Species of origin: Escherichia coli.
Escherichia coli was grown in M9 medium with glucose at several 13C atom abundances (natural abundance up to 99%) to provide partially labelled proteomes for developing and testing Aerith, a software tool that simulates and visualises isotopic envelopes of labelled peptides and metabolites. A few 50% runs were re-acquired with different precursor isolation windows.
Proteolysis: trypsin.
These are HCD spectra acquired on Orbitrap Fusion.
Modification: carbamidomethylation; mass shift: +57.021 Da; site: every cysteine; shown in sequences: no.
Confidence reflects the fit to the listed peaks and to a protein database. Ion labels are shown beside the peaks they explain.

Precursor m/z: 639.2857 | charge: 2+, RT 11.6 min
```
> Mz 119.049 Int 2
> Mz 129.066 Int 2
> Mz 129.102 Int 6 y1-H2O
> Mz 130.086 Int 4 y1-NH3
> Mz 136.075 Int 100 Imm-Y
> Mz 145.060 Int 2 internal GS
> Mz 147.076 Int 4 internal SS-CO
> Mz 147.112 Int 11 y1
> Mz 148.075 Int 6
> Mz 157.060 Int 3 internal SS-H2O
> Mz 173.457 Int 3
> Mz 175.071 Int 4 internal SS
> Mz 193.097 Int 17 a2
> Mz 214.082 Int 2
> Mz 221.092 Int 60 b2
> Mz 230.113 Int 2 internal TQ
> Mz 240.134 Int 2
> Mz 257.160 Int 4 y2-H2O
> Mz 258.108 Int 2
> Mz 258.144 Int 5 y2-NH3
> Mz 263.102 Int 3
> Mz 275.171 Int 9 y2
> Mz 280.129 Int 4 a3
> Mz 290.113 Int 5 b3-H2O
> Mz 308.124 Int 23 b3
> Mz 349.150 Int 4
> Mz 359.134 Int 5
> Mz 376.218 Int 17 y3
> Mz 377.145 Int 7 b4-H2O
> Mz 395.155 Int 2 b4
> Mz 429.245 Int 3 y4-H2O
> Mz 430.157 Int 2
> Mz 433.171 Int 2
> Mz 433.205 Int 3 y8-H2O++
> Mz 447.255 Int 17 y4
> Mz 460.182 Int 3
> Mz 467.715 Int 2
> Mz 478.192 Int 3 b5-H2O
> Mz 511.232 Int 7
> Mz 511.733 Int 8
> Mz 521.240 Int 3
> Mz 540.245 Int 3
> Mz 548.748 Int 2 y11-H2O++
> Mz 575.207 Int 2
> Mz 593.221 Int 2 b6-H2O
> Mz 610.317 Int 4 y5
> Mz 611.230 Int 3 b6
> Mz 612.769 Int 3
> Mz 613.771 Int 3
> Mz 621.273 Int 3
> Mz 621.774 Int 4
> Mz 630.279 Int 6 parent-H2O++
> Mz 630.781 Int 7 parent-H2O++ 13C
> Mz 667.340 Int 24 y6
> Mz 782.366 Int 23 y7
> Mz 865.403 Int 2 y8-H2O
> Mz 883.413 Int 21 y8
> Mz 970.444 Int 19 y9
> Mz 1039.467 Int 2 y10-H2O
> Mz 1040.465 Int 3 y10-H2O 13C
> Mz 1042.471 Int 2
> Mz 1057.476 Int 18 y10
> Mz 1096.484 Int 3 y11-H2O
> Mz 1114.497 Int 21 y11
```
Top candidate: YGSSTDGYATQK
Assignment confidence: confident, 99%
Mods: none | Elemental formula: C54H80N14O22 | Calculated monoisotopic mass: 1276.5572 Da | Bond coverage: 11 of 11 | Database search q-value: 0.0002 | From protein: LPS-assembly protein LptD (lptD, Q8XA13) | Species: Escherichia coli